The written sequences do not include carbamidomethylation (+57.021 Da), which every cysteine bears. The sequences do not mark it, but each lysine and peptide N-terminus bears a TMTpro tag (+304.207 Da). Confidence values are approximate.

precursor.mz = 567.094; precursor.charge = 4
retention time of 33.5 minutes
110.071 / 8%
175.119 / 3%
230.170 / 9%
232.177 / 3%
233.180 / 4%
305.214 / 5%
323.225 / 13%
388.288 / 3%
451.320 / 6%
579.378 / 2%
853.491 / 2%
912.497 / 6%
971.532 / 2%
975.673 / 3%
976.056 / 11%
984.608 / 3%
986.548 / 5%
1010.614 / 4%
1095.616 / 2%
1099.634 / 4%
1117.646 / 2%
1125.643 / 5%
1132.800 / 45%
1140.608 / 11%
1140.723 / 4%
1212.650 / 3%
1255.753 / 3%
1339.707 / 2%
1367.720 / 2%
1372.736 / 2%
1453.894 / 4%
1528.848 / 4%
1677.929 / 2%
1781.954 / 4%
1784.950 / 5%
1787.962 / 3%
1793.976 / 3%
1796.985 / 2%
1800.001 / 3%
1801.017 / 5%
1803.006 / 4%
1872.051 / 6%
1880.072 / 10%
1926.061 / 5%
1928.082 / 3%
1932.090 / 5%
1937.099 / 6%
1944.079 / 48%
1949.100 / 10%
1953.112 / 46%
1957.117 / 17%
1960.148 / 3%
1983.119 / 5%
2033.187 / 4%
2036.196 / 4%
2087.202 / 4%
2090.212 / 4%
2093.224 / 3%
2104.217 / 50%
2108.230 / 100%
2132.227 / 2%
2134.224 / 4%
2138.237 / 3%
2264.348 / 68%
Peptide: KGTDDKEQK
Confidence: very likely, 90%
Also possible: none close
PTMs: only the fixed ones | Formula: C74[13C]28H173N17[15N]8O30 | Explained intensity: 5% | Bond coverage: 5 of 8 | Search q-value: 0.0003 | Precursor neutral mass: 2264.347 Da
Peak annotations:
mz,ion
305.214,intact tag
451.320,y1
579.378,y2
1010.614,b4
1125.643,b5
1140.723,y4
1255.753,y5
1528.848,y8

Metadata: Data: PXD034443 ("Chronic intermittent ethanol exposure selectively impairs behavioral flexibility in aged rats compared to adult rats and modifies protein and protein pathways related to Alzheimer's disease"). Organism: Rattus norvegicus. Sample details: material: hippocampus; time: young adult (8 weeks old at start); tmt mix: ethanol gavage and water gavage rats; fraction: 8. Proteins were digested with trypsin. These spectra were measured on Q Exactive HF.